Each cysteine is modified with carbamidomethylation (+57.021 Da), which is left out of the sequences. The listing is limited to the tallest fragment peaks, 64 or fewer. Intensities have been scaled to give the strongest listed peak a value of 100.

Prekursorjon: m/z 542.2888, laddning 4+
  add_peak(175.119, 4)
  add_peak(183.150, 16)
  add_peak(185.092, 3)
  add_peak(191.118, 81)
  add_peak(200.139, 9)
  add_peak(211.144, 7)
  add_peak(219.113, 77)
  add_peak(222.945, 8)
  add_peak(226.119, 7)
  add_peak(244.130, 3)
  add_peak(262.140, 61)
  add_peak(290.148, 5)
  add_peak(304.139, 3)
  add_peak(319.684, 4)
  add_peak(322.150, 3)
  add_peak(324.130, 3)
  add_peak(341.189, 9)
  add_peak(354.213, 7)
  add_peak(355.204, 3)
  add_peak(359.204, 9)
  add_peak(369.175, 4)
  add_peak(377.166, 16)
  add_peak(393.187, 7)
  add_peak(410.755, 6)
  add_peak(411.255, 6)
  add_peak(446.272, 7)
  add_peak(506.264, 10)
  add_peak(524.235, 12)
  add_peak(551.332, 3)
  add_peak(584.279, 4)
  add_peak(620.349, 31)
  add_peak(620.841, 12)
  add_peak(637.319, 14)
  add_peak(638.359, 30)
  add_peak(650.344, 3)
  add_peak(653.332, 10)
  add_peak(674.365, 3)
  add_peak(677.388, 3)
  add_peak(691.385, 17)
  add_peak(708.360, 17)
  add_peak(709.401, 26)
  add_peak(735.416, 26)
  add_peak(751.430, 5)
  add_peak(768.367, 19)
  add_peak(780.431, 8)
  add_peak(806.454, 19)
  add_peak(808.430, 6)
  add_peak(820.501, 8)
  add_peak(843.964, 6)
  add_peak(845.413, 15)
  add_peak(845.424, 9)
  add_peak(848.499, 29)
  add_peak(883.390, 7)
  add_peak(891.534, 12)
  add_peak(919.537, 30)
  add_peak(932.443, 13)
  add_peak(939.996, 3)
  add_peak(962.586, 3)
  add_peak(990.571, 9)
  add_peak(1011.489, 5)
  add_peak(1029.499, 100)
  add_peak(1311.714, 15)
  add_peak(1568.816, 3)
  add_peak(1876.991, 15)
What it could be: {"FAAPSRPLSPLPSHALFN[+0.9840]DK": "firm, 99%"}
Modifications: deamidation on N18
Calculated monoisotopic mass: 2165.1269 Da
Explained intensity: 55%
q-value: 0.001
Protein: ATP citrate synthase (BJF96_g365, A0A2J8D2Y1)
Protein positions: 19-38
Species: Verticillium dahliae
Measured neutral mass: 2165.126 Da
Order not shown by the fragments: F1-A2, P4-L11, D19-K20
Identified fragments: 183.150 [internal PL-CO], 185.092 [internal PS], 191.118 [a_2+], 211.144 [internal PL], 219.113 [b_2+], 244.130 [y_2-H2O+], 262.140 [y_2+], 290.148 [b_3+], 304.139 [internal PSH-H2O], 322.150 [internal PSH], 377.166 [y_3+], 393.187 [internal PSHA], 524.235 [y_4+], 551.332 [internal PSRPL], 637.319 [y_5+], 638.359 [internal PSRPLS], 708.360 [y_6+], 845.413 [y_7+], 932.443 [y_8+], 1011.489 [y_9-H2O+], 1029.499 [y_9+], 1876.991 [y_17+]

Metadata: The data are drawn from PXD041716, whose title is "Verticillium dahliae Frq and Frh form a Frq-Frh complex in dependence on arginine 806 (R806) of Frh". The specimen is from Verticillium dahliae JR2. Sample details: strain: JR2; material: mycelium; medium: simulated xylem medium; time: 2 days; extract: GFP pull-down eluate. Protease for the digest: trypsin. The experiment used Q Exactive HF as its mass spectrometer. The software merged each recognised isotope cluster into one peak at charge 1.